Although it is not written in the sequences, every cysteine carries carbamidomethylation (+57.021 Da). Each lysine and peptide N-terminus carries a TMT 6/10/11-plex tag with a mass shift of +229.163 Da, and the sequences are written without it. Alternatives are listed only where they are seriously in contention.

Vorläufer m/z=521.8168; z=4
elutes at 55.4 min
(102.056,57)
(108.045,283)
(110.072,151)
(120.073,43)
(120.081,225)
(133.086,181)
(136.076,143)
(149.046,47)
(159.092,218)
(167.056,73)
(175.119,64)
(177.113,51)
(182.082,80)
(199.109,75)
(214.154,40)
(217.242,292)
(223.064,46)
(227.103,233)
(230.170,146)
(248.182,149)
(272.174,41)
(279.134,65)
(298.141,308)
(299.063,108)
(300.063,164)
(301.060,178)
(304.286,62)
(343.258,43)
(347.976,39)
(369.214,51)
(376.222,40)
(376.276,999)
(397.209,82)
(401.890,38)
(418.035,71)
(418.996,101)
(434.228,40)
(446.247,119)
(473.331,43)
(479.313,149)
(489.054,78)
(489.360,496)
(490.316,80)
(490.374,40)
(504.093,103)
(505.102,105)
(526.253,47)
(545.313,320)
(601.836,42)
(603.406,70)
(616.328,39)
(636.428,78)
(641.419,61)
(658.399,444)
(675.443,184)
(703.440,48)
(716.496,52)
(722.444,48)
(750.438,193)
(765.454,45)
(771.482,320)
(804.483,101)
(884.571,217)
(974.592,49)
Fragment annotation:
y1	376.276
y2	489.360
y3	675.443
y4	804.483
y6	974.592
b2	446.247
b3	545.313
b4	658.399
b5	771.482
b6	884.571
internal-PE-CO	199.109
internal-PE	227.103
internal-PEA	298.141
internal-PEAV	397.209
internal-PEAVE	526.253
E immonium	102.056
W immonium	159.092
whole tag	230.170
Proposed sequence: TDVIILPEAVEWIK
Estimated confidence: 0.99
Elemental formula: C93[13C]8H164N18[15N]2O26; Share of listed intensity explained: 51%; Protein match: Endoplasmic reticulum aminopeptidase 1 (Erap1, Q9JJ22); Location: 575-588; Organism: Rattus norvegicus; Order not fixed by the main ion series: T1-D2, P7-E8, A9-V10

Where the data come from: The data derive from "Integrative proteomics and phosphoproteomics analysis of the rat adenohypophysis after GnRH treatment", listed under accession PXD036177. The sample analysed here came from Rattus norvegicus. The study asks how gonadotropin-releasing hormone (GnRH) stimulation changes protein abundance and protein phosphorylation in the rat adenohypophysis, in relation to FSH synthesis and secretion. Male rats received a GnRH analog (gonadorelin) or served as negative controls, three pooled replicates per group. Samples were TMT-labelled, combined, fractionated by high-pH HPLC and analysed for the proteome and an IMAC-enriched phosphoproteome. The sample: material: adenohypophysis; multiplexed conditions: negative control and GnRH (gonadorelin) treated. Enzymatic digestion was performed using trypsin. Note that the data were acquired on Q Exactive HF with HCD fragmentation.